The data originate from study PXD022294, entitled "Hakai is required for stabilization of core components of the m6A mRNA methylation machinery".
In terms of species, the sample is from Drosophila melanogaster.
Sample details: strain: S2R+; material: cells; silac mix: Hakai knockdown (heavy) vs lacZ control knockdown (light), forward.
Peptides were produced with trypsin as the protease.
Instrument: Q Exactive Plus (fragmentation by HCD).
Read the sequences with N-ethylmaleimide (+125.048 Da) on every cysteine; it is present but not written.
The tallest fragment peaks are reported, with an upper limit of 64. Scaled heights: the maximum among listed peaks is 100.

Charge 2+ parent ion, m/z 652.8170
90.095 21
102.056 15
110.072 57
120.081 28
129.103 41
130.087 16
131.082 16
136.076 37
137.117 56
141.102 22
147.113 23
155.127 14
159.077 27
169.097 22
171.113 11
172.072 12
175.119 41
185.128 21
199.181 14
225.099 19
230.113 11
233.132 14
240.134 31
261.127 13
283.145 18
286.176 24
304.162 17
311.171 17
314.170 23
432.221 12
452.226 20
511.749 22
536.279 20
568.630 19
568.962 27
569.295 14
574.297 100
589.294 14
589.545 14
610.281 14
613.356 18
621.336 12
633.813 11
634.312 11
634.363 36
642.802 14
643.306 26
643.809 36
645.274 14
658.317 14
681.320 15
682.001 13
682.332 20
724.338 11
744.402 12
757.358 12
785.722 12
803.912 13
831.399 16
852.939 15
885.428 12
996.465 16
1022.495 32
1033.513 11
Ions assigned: y1 +R (175.119) | y2 +E (304.162) | y4 +GA (432.221) | y6 +PE (658.317) | y10²⁺ (574.297) | prec-H2O²⁺ (643.809) | immonium E (102.056) | immonium Y (136.076)
Peptide: (+42.01)-DGYRLPEGAER (more likely than not)